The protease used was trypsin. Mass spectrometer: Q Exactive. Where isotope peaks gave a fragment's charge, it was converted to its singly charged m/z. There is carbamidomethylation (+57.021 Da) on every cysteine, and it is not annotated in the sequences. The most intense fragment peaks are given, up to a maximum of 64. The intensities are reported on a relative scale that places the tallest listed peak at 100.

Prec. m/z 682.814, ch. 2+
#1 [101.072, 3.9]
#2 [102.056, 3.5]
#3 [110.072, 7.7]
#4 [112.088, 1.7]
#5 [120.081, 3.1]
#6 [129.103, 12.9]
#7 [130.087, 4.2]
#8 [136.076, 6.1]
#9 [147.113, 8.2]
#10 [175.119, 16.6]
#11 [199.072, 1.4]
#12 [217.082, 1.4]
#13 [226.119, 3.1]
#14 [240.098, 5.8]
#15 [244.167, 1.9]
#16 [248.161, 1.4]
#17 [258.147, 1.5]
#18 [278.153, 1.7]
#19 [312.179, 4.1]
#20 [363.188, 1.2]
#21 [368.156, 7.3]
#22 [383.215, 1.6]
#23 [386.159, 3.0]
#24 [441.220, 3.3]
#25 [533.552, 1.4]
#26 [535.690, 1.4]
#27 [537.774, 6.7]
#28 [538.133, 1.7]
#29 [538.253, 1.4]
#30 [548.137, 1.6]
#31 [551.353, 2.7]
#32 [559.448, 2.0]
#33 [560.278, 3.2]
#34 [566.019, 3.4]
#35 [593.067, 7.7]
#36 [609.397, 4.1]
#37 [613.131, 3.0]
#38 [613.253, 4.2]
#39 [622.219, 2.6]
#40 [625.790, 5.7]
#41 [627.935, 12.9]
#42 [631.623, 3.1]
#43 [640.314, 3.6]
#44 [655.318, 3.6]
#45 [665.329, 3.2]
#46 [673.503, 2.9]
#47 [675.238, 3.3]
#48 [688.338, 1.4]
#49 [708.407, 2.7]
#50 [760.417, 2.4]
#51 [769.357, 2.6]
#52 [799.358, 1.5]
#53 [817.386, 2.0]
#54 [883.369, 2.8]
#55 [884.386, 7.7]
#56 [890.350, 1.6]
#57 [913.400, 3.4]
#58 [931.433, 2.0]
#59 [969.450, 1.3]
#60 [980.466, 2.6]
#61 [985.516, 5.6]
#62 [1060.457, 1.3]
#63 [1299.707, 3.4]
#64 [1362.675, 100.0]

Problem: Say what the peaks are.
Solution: y1 +R at 175.119, y2 +H at 312.179, y3 +E at 441.220, y5 +AQ at 640.314, y6 +E at 769.357, y7 +D at 884.386, b2 +[Gln->pyro-Glu]-QQ at 240.098, b3 +Q at 368.156, Imm-Q at 101.072, Imm-E at 102.056, Imm-H at 110.072, Imm-R-NH3 at 112.088

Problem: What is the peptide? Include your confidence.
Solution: [Gln->pyro-Glu]-QQQLDEAQEHR, 0.99

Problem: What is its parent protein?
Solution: GRIP domain-containing protein (28H13.345, Q586W4), residues 712 to 722.

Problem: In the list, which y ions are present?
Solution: y1, y2, y3, y5, y6 and y7.

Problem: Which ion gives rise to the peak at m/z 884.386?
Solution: For m/z 884.386, the assignment is y7: the last 7 residues (DEAQEHR), charge 1+.

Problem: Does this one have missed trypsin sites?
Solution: No site was missed.